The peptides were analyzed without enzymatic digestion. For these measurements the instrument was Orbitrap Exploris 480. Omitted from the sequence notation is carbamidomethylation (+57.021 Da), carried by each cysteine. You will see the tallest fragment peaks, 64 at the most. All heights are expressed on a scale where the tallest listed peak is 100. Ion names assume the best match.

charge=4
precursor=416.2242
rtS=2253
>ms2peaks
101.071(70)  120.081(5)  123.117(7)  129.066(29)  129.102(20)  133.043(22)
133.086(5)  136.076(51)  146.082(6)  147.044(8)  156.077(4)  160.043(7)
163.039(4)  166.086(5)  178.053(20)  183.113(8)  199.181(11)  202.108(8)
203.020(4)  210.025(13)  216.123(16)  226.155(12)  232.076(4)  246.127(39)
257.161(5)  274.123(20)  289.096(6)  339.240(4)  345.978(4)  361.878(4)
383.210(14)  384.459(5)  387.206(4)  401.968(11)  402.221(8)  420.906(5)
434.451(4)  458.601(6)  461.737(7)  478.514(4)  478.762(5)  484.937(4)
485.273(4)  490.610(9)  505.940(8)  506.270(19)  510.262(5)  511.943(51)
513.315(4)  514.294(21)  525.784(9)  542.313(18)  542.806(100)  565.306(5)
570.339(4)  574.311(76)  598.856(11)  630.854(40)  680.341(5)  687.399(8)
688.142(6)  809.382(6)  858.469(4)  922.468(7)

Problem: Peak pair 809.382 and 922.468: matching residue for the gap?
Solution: The peaks are 113.086 apart, matching leucine or isoleucine (L/I) with residue mass 113.084.

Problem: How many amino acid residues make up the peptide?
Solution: Its length is 14 residues.

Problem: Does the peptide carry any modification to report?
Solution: Yes (oxidation on M11).

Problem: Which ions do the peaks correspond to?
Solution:
m/z 574.311: y9++
m/z 101.071: a2
m/z 511.943: y12+++
m/z 630.854: y10++
m/z 129.066: b2
m/z 133.043: immonium C(cam)
m/z 129.102: y1-H2O
m/z 542.313: y9-CH4SO++
m/z 383.210: y9+++
m/z 598.856: y10-CH4SO++
m/z 401.968: y13++++
m/z 525.784: y8++
m/z 687.399: y11++
m/z 402.221: y13++++ M+1
m/z 922.468: y7
m/z 461.737: y7++
m/z 289.096: b3
m/z 458.601: y11+++
m/z 809.382: y6
m/z 420.906: y10+++
m/z 680.341: y5
m/z 565.306: y9-H2O++
m/z 339.240: int. LPK
m/z 387.206: int. CLL
m/z 858.469: y7-CH4SO

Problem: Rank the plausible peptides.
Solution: GACLLPKIETM(+15.99)REK
Estimated probability: 99%